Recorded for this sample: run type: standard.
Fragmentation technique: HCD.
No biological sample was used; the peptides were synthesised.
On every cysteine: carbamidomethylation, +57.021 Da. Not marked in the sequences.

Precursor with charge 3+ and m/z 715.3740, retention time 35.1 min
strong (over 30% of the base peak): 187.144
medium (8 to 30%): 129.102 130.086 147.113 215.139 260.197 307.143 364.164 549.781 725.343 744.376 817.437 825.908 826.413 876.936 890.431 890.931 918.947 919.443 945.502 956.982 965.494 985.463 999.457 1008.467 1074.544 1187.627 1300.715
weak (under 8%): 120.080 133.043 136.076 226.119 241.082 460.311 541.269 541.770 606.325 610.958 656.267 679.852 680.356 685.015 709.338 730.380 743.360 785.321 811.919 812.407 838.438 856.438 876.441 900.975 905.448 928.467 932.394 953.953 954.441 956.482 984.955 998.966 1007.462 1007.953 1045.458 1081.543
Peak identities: [(147.113, "y1"), (260.197, "y2"), (187.144, "y3^2"), (460.311, "y4"), (817.437, "y7"), (945.502, "y8"), (1074.544, "y9"), (1187.627, "y10"), (1300.715, "y11"), (900.975, "y15^2"), (965.494, "y16^2"), (215.139, "b2"), (129.102, "y1-18"), (130.086, "y1-17"), (928.467, "y8-17"), (956.482, "y16-18^2"), (956.982, "y16-17^2")]
Leading candidate: TIEEENKLIEQNNESLLK
Match probability: 99%
Molecular formula: C91H154N24O35 | Residues whose order the peaks leave open: T1-I2, E4-K7, N12-E14